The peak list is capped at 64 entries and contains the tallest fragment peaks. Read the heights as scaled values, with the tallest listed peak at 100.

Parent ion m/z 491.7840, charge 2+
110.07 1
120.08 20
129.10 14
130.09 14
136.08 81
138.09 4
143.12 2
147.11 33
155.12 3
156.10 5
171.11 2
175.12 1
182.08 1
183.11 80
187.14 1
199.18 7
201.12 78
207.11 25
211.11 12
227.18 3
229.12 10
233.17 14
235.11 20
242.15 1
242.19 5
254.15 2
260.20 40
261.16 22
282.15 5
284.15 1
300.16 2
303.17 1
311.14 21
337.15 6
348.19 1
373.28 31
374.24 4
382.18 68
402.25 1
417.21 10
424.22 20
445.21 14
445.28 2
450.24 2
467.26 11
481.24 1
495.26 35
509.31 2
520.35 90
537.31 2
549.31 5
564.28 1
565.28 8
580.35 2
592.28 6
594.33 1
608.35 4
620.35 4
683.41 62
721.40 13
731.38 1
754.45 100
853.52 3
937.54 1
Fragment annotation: 754.45 -> y6; 520.35 -> y4; 136.08 -> imm Y; 201.12 -> a2; 382.18 -> internal-AYF; 683.41 -> y5; 260.20 -> y2; 495.26 -> internal-AYFL; 147.11 -> y1; 373.28 -> y3; 207.11 -> internal-AY-CO; 261.16 -> internal-FL; 311.14 -> internal-YF; 424.22 -> internal-YFL; 120.08 -> imm F; 235.11 -> internal-AY; 233.17 -> internal-FL-CO; 130.09 -> y1-NH3; 445.21 -> b4-H2O; 129.10 -> y1-H2O; 211.11 -> b2-H2O; 229.12 -> b2; 199.18 -> internal-LI-CO; 592.28 -> b5-H2O; 282.15 -> b3-H2O; 242.19 -> y2-H2O; 374.24 -> internal-FLI; 853.52 -> y7; 227.18 -> internal-LI; 143.12 -> internal-VA-CO; 171.11 -> internal-VA; 537.31 -> internal-YFLI; 300.16 -> b3; 481.24 -> internal-VAYF
Peptide matches:
1. EVAYFLIK (99%)
PTMs: none
Elemental formula: C49H75N9O12
Intensity explained: 83%
Cleavages seen: 7 of 7
Termini: one end was not made by the enzyme
Order not shown by the fragments: none

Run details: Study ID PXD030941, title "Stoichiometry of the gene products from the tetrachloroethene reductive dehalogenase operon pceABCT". Digestion enzyme: trypsin. Acquired on Orbitrap Exploris 480.